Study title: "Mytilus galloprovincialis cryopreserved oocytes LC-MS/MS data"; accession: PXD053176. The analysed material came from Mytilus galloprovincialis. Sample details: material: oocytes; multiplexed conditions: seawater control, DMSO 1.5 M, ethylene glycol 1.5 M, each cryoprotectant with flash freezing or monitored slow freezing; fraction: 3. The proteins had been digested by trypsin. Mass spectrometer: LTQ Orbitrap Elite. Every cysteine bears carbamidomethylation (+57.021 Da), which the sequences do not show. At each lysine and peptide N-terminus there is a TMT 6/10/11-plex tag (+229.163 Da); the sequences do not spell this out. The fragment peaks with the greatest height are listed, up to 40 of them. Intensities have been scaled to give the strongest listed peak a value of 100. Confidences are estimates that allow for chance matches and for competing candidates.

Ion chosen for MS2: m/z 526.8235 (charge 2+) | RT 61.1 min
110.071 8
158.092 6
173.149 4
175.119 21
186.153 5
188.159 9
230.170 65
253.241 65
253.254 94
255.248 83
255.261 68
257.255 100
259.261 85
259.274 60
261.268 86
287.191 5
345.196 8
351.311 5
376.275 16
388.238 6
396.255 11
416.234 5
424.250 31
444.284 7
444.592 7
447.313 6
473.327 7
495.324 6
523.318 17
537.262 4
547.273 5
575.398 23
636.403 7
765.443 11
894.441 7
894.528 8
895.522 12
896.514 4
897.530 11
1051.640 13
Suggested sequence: GHVLEIR
How sure: high
Elemental formula: C44[13C]4H82N13[15N]O12
Matched intensity: 19%
Bond coverage: 6 of 6
From protein: Vitellogenin (MGAL_10B083961, A0A8B6F3S5)
Peak assignments:
110.071 8 imm H
158.092 6 y1-NH3+
173.149 4 ?
175.119 21 y1+
186.153 5 ?
188.159 9 ?
230.170 65 whole tag
253.241 65 ?
253.254 94 ?
255.248 83 ?
255.261 68 ?
257.255 100 ?
259.261 85 ?
259.274 60 ?
261.268 86 ?
287.191 5 b1+
345.196 8 ?
351.311 5 ?
376.275 16 ?
388.238 6 ?
396.255 11 a2+
416.234 5 ?
424.250 31 b2+
444.284 7 ?
444.592 7 ?
447.313 6 ?
473.327 7 ?
495.324 6 a3+
523.318 17 b3+
537.262 4 ?
547.273 5 ?
575.398 23 ?
636.403 7 b4+
765.443 11 b5+
894.441 7 ?
894.528 8 ?
895.522 12 ?
896.514 4 ?
897.530 11 ?
1051.640 13 ?